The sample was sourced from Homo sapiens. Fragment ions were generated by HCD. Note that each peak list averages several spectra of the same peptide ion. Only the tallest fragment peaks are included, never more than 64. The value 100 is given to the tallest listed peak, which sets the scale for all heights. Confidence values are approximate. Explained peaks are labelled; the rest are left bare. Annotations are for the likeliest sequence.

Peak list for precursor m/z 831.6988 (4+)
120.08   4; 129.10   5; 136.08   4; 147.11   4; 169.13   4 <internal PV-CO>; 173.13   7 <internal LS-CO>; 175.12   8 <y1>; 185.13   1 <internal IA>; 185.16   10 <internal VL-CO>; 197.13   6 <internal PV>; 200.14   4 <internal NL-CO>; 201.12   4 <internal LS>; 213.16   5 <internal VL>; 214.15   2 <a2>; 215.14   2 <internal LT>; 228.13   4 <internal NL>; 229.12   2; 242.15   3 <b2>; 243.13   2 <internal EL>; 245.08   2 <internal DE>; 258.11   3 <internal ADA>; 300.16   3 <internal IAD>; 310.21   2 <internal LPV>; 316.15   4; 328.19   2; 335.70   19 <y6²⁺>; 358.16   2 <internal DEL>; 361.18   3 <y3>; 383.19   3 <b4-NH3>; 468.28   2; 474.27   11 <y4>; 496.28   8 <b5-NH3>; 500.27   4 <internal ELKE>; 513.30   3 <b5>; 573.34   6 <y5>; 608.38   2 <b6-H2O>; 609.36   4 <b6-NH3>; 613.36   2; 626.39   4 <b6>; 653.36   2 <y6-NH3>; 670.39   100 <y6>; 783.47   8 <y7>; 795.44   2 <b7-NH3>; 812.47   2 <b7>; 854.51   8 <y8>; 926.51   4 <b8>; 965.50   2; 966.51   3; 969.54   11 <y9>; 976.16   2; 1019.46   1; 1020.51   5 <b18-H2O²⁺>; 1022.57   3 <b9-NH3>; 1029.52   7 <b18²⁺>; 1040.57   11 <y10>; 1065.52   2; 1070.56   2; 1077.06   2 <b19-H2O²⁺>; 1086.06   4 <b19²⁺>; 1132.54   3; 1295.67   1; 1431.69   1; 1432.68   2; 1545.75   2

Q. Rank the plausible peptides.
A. QLTGLLWNLSSTDELKEELIADALPVLADR
How sure: 99%
Other contenders: nothing close